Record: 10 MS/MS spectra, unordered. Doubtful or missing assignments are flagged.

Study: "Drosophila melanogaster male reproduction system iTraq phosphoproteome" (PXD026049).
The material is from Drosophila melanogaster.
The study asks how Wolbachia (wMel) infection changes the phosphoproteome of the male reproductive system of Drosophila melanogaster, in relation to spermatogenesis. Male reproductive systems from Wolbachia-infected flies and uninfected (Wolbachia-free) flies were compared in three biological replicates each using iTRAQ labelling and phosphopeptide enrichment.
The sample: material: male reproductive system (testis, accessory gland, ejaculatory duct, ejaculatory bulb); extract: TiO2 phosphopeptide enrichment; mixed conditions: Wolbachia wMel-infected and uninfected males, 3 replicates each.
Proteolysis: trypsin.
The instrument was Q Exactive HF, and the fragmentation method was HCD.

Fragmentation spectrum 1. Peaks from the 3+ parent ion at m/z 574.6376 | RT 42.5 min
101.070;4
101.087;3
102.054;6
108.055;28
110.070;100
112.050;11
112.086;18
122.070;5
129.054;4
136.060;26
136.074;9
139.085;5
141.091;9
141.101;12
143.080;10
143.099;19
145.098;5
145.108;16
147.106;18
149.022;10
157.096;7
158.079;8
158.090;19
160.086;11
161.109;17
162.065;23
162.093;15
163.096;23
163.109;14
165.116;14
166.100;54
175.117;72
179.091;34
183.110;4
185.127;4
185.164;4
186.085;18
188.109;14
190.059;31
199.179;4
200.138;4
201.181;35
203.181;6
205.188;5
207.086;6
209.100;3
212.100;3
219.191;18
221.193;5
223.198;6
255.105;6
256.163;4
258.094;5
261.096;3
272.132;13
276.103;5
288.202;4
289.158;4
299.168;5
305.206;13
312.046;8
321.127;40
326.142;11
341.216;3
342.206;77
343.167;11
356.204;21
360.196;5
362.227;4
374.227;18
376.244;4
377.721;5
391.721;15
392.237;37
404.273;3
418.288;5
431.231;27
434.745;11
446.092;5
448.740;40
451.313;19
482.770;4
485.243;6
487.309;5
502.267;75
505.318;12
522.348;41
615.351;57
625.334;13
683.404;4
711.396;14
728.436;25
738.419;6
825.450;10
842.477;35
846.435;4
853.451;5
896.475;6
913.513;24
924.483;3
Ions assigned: 175.12 y1 +R; 289.16 y2 +N; 360.20 y3 +A; 431.23 y4 +A; 502.27 y5 +A; 615.35 y6 +L; 728.44 y7 +L; 842.48 y8 +N; 913.51 y9 +A; 392.24 b1 +[+304.2054]-S; 158.09 y1-NH3; 272.13 y2-NH3; 343.17 y3-NH3; 485.24 y5-NH3; 825.45 y8-NH3; 487.31 b2-H2O; 711.40 b4-H3PO4; 356.20 b4-H3PO4++; 391.72 b5-H3PO4++; 896.48 b6-H3PO4; 448.74 b6-H3PO4++; 256.16 LAA internal; 299.17 ANL internal; 341.22 NLL internal; 110.07 imm. H; 112.09 imm. R-NH3
First choice: [+304.2054]-SIS[+79.9663]HANLLAAANR (confidence 98%)
Formula: C63[13C]7H121N23[15N]O24P; Error: -1.1 ppm; Matched intensity: 41%; Measured neutral mass: 1720.891 Da; Residues whose order the peaks leave open: I2-H4

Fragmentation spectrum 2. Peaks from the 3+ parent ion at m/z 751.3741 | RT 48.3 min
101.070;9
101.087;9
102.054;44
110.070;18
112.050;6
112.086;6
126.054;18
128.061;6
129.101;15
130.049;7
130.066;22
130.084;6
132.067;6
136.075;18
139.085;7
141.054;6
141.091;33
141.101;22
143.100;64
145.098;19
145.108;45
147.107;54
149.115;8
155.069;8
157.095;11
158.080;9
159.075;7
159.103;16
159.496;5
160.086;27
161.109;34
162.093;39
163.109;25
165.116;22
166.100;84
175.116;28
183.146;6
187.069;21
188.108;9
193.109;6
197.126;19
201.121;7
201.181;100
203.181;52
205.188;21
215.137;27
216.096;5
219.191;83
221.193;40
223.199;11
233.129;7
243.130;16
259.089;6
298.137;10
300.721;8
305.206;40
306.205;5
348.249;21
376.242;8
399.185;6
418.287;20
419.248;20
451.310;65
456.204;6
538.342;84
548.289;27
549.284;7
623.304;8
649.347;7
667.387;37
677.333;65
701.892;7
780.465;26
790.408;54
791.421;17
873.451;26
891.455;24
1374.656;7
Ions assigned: 451.31 y1 +K[+304.2054]; 538.34 y2 +S; 667.39 y3 +E; 780.47 y4 +L; 419.25 b1 +[+304.2054]-N; 548.29 b2 +E; 677.33 b3 +E; 790.41 b4 +L; 891.46 b5 +T; 873.45 b5-H2O; 1374.66 b10-H3PO4; 102.05 imm. E; 305.21 tag ion
First choice: [+304.2054]-NEELTLS[+79.9663]DGELESK[+304.2054] (confidence 90%); or [+304.2054]-NEELT[+79.9663]LSDGELESK[+304.2054] (confidence 5%)
The doubt is over which residue is modified.
Formula: C78[13C]14H155N22[15N]2O38P; Error: -3.4 ppm; Matched intensity: 29%; From protein: LD24714p (Prp40, Q9VQK5); Organism: Drosophila melanogaster; Measured neutral mass: 2251.100 Da; Residues whose order the peaks leave open: L6-E10

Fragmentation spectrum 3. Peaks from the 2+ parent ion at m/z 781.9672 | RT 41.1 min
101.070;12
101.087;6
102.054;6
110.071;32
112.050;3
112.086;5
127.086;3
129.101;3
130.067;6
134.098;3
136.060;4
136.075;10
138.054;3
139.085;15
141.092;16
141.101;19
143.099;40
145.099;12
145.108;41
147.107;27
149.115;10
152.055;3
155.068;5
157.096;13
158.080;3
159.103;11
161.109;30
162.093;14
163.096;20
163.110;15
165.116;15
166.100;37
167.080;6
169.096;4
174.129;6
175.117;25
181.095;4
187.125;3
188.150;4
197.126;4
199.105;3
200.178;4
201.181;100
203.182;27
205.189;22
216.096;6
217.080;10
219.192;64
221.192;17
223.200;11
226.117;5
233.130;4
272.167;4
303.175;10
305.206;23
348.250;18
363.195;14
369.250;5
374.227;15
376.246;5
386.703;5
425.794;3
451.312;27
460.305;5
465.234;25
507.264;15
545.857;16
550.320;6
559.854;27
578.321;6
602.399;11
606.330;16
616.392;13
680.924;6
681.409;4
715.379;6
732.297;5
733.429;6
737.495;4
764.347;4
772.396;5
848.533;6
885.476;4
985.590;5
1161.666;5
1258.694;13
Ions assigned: 451.31 y1 +K[+304.2054]; 848.53 y5; 985.59 y6 +H; 465.23 b1 +[+304.2054]-C[+57.0215]; 578.32 b2 +L; 715.38 b3 +H; 772.40 b4 +G; 386.70 b4++; 885.48 b5 +L; 550.32 a2; 110.07 imm. H; 305.21 tag ion
First choice: [+304.2054]-C[+57.0215]LHGLLNK[+304.2054] (confidence 90%)
Formula: C55[13C]14H119N19[15N]2O17S; Error: -1.6 ppm; Matched intensity: 13%; From protein: ACP53C14B (Acp53C14b, Q6GUS0); Organism: Drosophila melanogaster; Measured neutral mass: 1561.920 Da; Residues whose order the peaks leave open: L6-N7

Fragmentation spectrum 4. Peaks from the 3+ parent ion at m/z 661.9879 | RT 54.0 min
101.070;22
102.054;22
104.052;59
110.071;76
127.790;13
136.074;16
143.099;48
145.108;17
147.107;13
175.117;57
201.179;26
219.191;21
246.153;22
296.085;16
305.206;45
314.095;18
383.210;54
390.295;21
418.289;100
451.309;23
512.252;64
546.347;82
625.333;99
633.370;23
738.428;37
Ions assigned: 175.12 y1 +R; 246.15 y2 +A; 383.21 y3 +H; 512.25 y4 +E; 625.33 y5 +L; 418.29 b1 +[+304.2054]-L; 546.35 b2 +Q; 390.30 a1; 101.07 imm. Q; 102.05 imm. E; 104.05 imm. M; 110.07 imm. H
First choice: [+304.2054]-LQSMS[+79.9663]EDALLEHAR (confidence 85%); or [+304.2054]-LQS[+79.9663]MSEDALLEHAR (confidence 15%)
The doubt is over which residue is modified.
Formula: C73[13C]7H135N23[15N]O30PS; Error: -1.0 ppm; Matched intensity: 68%; From protein: Tubulin glycylase 3B (TTLL3B, Q9VM92); Organism: Drosophila melanogaster; Measured neutral mass: 1982.942 Da; Residues whose order the peaks leave open: S3-L9

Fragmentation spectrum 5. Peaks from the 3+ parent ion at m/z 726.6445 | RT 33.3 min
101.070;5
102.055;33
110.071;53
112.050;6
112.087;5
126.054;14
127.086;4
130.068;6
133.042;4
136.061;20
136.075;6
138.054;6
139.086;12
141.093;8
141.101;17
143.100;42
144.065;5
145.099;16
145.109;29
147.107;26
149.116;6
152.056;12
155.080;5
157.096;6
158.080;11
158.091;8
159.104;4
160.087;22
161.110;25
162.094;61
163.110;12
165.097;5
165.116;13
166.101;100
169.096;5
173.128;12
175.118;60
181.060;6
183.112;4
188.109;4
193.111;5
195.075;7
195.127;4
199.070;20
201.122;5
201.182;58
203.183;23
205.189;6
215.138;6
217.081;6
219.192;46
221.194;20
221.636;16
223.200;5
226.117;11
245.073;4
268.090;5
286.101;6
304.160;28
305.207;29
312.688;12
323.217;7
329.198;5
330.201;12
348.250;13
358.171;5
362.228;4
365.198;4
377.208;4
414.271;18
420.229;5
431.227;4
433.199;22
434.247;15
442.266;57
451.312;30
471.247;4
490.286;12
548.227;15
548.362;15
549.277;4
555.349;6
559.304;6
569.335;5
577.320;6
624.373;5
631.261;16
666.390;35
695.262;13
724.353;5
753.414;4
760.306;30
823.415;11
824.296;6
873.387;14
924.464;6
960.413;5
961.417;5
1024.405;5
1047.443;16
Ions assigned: 175.12 y1 +R; 304.16 y2 +E; 433.20 y3 +E; 548.23 y4 +D; 695.26 y5 +M[+15.9949]; 824.30 y6 +E; 1024.41 y8 +SL; 442.27 b1 +[+304.2054]-H; 221.64 b1++; 555.35 b2 +L; 158.09 y1-NH3; 631.26 y5-CH4SO; 760.31 y6-CH4SO; 873.39 y7-CH4SO; 960.41 y8-CH4SO; 1047.44 y9-CH4SO; 624.37 b3-H3PO4; 312.69 b3-H3PO4++; 753.41 b4-H3PO4; 377.21 b4-H3PO4++; 414.27 a1; 102.06 imm. E; 110.07 imm. H; 112.09 imm. R-NH3; 305.21 tag ion; 961.42 y8-CH4SO isotope
First choice: [+304.2054]-HLS[+79.9663]ESESSLEM[+15.9949]DEER (confidence 98%)
Formula: C77[13C]7H137N23[15N]O39PS; Error: -1.0 ppm; Matched intensity: 33%; Measured neutral mass: 2176.912 Da; Residues whose order the peaks leave open: S3-S7, S8-L9

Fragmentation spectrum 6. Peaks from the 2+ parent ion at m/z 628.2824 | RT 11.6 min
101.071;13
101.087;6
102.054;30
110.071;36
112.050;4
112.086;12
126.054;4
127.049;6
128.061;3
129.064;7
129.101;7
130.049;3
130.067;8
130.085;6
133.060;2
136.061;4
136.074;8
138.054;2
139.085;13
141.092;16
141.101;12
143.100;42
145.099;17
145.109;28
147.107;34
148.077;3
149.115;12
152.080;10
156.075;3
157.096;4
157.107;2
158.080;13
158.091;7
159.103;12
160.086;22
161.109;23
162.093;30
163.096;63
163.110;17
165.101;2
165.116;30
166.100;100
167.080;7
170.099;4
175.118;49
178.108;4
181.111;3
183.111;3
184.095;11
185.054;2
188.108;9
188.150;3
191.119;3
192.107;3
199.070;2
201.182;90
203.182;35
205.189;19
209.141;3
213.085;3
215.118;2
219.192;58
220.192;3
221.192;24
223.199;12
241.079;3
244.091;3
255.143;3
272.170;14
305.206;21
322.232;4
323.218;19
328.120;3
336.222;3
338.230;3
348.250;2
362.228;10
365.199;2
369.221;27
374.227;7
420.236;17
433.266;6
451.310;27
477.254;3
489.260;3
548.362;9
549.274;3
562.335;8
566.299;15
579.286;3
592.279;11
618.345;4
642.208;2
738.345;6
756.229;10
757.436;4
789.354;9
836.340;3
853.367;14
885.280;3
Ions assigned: 175.12 y1 +R; 272.17 y2 +P; 369.22 y3 +P; 420.24 b1 +[+304.2054]-D; 477.25 b2 +G; 592.28 b3 +D; 157.11 y1-H2O; 158.09 y1-NH3; 255.14 y2-NH3; 566.30 y5-H3PO4; 738.35 y7-H3PO4; 789.35 b5-H3PO4; 579.29 prec-H3PO4++; 101.07 imm. Q; 112.09 imm. R-NH3
First choice: [+304.2054]-DGDQS[+79.9663]PPR (confidence 90%)
Formula: C41[13C]7H79N15[15N]O21P; Error: -3.7 ppm; Matched intensity: 15%; From protein: BUD13 homolog (anon-WO0118547.376, Q9VC60); Organism: Drosophila melanogaster; Measured neutral mass: 1254.550 Da; Residues whose order the peaks leave open: Q4-S5

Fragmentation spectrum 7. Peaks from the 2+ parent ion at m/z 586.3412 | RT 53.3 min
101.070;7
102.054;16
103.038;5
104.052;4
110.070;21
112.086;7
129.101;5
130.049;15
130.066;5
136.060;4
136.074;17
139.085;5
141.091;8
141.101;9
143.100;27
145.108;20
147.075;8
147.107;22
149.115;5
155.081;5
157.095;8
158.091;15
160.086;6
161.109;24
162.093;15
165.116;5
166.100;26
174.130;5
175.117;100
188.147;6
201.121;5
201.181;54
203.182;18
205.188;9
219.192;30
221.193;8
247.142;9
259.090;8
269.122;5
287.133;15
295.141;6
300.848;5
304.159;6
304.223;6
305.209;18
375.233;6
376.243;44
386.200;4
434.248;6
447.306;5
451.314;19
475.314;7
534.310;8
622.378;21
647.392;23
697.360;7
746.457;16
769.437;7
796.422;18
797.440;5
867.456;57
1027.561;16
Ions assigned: 175.12 y1 +R; 304.16 y2 +E; 697.36 y5 +FFV; 796.42 y6 +V; 376.24 b1 +[+304.2054]-A; 475.31 b2 +V; 622.38 b3 +F; 158.09 y1-NH3; 287.13 y2-NH3; 386.20 y3-NH3; 102.05 imm. E; 112.09 imm. R-NH3; 305.21 tag ion
First choice: [+304.2054]-AVFFVER (confidence 95%)
Formula: C49[13C]7H86N13[15N]O13; Error: -2.2 ppm; Matched intensity: 31%; From protein: Prohibitin (Phb2, A8DYI6); Organism: Drosophila melanogaster; Measured neutral mass: 1170.668 Da; Residues whose order the peaks leave open: F4-V5

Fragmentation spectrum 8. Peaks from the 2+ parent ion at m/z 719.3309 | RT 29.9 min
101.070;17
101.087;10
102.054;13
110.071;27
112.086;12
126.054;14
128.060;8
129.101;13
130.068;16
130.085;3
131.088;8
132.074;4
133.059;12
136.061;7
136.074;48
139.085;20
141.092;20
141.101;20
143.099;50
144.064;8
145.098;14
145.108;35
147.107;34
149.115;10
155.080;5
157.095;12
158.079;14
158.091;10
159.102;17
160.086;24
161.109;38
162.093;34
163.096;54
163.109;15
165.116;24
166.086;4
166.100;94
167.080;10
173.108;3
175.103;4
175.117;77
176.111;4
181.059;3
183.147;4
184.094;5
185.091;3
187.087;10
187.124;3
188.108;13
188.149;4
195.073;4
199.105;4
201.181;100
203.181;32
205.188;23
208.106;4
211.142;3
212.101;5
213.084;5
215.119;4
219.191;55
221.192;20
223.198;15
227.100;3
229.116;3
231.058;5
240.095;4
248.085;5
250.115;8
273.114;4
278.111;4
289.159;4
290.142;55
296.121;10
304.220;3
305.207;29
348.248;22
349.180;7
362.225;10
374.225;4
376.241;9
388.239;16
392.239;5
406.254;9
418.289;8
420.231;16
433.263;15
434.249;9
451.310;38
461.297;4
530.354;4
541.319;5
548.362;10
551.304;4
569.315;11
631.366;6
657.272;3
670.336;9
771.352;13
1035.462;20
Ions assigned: 175.12 y1 +R; 290.14 y2 +D; 406.25 b1 +[+304.2054]-T; 569.32 b2 +Y; 158.09 y1-NH3; 771.35 y7-H3PO4; 551.30 b2-H2O; 541.32 a2; 670.34 prec-H3PO4++; 112.09 imm. R-NH3; 136.07 imm. Y
First choice: [+304.2054]-TYPS[+79.9663]SIDDR (confidence 55%); or [+304.2054]-TYPSS[+79.9663]IDDR (confidence 40%)
The doubt is over which residue is modified.
Measured neutral mass: 1436.647 Da

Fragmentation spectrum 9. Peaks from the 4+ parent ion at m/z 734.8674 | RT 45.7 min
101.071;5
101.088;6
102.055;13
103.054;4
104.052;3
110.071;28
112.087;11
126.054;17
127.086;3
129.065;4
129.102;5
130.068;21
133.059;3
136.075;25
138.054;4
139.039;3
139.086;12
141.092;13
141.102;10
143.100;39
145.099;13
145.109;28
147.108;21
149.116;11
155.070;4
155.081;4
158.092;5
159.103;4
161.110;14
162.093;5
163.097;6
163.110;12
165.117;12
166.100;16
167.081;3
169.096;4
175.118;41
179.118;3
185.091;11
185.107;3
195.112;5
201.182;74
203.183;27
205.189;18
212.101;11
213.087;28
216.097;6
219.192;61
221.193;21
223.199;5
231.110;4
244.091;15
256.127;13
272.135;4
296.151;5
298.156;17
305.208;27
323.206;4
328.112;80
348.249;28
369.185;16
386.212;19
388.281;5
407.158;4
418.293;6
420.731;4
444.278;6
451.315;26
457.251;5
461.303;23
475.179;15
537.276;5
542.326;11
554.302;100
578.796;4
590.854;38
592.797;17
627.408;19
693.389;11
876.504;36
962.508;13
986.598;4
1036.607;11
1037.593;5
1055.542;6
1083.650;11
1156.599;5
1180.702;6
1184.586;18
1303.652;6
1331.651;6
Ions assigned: 175.12 y1 +R; 386.21 y3 +PN; 457.25 y4 +A; 554.30 y5 +P; 986.60 y6 +K[+304.2054]; 1083.65 y7 +P; 542.33 y7++; 1180.70 y8 +P; 590.85 y8++; 158.09 y1-NH3; 272.14 y2-NH3; 369.19 y3-NH3; 537.28 y5-NH3; 693.39 b3-H3PO4; 420.73 b4-H3PO4++; 1055.54 b6-H3PO4; 1184.59 b7-H3PO4; 592.80 b7-H3PO4++; 1331.65 b8-H3PO4; 328.11 PDD internal; 475.18 FPDD internal; 627.41 PPK[+304.2054] internal; 102.06 imm. E; 112.09 imm. R-NH3; 136.08 imm. Y; 305.21 tag ion
First choice: [+304.2054]-RYS[+79.9663]FTNEFPDDPPK[+304.2054]PAPNR (confidence 90%); or [+304.2054]-RYSFT[+79.9663]NEFPDDPPK[+304.2054]PAPNR (confidence 5%)
The doubt is over which residue is modified.
Formula: C115[13C]14H195N34[15N]2O40P; Error: -2.5 ppm; Matched intensity: 38%; From protein: IP06812p (Dmel\CG14810, Q4V5I6); Organism: Drosophila melanogaster; Measured neutral mass: 2935.440 Da; Residues whose order the peaks leave open: R1-D11, P17-N18

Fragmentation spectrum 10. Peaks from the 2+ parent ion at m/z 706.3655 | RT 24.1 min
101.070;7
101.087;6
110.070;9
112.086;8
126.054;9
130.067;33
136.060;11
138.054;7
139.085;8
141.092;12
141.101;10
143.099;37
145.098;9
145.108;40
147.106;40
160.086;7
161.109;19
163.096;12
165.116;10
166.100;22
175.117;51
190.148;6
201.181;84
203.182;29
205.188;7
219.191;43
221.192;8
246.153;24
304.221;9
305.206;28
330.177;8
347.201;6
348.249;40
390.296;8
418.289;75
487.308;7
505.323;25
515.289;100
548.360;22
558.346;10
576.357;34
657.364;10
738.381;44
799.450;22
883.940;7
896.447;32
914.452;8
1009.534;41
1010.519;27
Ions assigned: 175.12 y1 +R; 246.15 y2 +A; 347.20 y3 +T; 515.29 y5 +PA; 418.29 b1 +[+304.2054]-L; 505.32 b2 +S; 576.36 b3 +A; 330.18 y3-NH3; 738.38 y8-H3PO4; 896.45 y10-H3PO4; 487.31 b2-H2O; 558.35 b3-H2O; 799.45 b6-H3PO4; 390.30 a1; 548.36 a3; 657.36 prec-H3PO4++; 112.09 imm. R-NH3; 305.21 tag ion
First choice: [+304.2054]-LSAPGS[+79.9663]PATAR (confidence 99%)
Formula: C50[13C]7H99N17[15N]O21P; Error: -0.7 ppm; Matched intensity: 45%; Measured neutral mass: 1410.716 Da; Residues whose order the peaks leave open: P4-S6, P7-A8